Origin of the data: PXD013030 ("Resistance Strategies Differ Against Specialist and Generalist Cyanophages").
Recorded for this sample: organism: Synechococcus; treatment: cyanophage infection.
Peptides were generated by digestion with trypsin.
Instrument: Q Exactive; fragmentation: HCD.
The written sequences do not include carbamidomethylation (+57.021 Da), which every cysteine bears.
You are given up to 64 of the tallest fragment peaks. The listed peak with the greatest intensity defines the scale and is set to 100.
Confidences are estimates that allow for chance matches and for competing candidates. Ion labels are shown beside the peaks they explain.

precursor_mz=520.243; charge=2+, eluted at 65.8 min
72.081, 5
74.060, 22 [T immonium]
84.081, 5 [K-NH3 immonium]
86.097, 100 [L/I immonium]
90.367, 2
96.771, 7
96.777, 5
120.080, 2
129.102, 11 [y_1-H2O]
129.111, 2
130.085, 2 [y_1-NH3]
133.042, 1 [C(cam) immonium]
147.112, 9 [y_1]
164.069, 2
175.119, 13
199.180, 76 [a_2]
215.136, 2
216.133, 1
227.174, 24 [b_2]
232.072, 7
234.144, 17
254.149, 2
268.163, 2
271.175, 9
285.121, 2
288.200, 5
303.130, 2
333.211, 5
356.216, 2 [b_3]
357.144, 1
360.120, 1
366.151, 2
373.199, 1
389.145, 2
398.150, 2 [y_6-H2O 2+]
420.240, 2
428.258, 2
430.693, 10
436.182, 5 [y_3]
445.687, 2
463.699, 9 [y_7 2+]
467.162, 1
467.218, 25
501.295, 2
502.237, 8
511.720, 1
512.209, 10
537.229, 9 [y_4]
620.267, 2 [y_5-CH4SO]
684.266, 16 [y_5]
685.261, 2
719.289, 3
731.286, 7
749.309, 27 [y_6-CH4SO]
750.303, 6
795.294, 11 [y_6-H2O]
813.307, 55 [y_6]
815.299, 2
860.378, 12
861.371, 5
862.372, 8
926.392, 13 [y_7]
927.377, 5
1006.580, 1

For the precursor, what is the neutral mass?
Result 1038.471 Da; calc: (m/z − 1.00728) × 2.

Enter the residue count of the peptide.
Residues: 8.

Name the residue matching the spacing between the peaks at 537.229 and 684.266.
Measured gap 147.037 versus residue mass 147.035: a match to methionine (M) with oxidation.

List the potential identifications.
LLEM(ox)TCEK
Probability correct: 99%